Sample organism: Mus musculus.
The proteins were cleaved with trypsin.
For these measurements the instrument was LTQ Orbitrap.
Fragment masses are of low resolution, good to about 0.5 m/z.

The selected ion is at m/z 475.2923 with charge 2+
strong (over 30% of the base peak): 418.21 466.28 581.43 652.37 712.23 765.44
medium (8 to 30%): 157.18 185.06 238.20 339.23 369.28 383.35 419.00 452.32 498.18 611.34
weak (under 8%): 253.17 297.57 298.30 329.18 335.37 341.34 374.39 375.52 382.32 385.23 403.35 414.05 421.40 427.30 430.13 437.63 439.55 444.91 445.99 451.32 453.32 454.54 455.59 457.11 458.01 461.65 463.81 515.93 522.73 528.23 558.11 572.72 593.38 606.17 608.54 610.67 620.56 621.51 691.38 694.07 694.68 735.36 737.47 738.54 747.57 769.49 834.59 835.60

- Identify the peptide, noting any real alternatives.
    AILAELTGR[+6.0201], very strong

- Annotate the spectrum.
  238.20 = y2, 339.23 = y3, 452.32 = y4, 581.43 = y5, 652.37 = y6, 765.44 = y7, 383.35 = y7++, 185.06 = b2, 298.30 = b3, 369.28 = b4, 498.18 = b5, 611.34 = b6, 157.18 = a2, 341.34 = a4, 466.28 = parent-H2O++, 453.32 = y4 M+1

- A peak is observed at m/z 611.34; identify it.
  m/z: 611.34 | Ion: b6 | Description: the first 6 residues (AILAEL), charge 1+

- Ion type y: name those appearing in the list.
  y2, y3, y4, y5, y6 and y7.

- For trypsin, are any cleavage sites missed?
  No missed cleavages.

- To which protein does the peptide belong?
  Pyruvate dehydrogenase E1 component subunit alpha, somatic form, mitochondrial (Pdha1, P35486), residues 133 to 141.